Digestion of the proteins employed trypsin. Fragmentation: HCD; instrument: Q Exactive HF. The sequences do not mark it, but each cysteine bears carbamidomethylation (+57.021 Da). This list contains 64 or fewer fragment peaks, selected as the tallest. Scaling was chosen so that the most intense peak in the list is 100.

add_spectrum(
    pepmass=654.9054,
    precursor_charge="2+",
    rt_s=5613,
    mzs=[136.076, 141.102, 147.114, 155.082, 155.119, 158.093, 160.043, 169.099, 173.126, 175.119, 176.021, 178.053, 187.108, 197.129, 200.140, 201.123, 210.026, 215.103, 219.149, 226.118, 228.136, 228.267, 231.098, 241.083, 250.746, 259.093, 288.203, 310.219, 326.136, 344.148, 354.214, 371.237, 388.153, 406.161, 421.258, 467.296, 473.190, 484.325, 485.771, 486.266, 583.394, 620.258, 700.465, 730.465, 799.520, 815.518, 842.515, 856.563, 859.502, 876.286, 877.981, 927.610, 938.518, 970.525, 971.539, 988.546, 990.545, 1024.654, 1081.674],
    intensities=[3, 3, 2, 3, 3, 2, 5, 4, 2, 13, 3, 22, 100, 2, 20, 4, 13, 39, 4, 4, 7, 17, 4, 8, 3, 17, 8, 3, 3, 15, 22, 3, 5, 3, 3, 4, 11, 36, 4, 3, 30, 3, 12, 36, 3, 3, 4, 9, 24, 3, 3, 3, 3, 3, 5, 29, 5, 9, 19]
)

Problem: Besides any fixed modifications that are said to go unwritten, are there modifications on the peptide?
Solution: None.

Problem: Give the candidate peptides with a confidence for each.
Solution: NIGPAGVTLVIVR
Estimated probability: 0.98

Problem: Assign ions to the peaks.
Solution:
- y1, 175.119
- y8, 856.563
- y10, 1024.654
- y11, 1081.674
- b2, 228.136
- y1-NH3, 158.093
- a2, 200.140

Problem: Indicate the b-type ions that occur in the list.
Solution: b2.